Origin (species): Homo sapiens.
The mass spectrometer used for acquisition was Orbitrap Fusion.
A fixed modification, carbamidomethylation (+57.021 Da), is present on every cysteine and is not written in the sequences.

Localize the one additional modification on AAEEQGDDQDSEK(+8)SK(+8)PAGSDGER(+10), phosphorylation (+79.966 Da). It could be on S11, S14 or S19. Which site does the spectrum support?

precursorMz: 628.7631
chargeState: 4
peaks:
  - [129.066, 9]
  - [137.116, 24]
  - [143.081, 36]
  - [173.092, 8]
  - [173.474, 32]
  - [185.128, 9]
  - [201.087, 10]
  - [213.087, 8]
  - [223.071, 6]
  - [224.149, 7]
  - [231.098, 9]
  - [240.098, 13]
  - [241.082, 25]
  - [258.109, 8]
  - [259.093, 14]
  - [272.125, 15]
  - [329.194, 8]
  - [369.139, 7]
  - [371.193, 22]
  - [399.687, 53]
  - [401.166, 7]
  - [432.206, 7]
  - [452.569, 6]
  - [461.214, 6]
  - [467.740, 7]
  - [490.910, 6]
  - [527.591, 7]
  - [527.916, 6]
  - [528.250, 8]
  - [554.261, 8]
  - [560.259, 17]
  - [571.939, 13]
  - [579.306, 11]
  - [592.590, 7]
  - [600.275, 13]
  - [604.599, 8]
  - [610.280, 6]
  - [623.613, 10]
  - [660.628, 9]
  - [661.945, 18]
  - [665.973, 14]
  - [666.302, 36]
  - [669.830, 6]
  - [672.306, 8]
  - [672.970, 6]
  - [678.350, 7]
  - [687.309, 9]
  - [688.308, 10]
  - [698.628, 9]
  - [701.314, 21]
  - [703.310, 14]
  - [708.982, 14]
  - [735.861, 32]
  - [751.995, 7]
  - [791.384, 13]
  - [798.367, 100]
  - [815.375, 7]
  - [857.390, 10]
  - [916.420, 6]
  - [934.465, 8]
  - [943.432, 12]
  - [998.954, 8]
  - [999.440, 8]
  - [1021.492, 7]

The ions y11^2+ at 579.306 and y10 at 1021.492 fit S11 and not S14. S11 fits y8^2+ at 399.687, y7 at 701.314 and y8 at 798.367; the alternative, S19, fails to. Site: S11. Peptide: AAEEQGDDQDS(ph)EK(+8)SK(+8)PAGSDGER(+10).

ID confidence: probable
Fragment ions: 129.066 [AG internal] | 143.081 [b2] | 173.092 [AE-CO internal] | 185.128 [y1] | 201.087 [AE internal] | 224.149 [K(+8)S internal] | 231.098 [EE-CO internal] | 240.098 [EQ-H2O internal] | 241.082 [EE-H2O internal] | 258.109 [EQ internal] | 259.093 [EE internal] | 272.125 [b3] | 371.193 [y3] | 399.687 [y8^2+] | 401.166 [b4] | 467.740 [y9^2+] | 579.306 [y11^2+] | 661.945 [y18^3+] | 678.350 [y13-H3PO4^2+] | 701.314 [y7] | 735.861 [y14-H3PO4^2+] | 798.367 [y8] | 857.390 [b16-H3PO4^2+] | 934.465 [y9] | 943.432 [y18-H3PO4^2+] | 1021.492 [y10]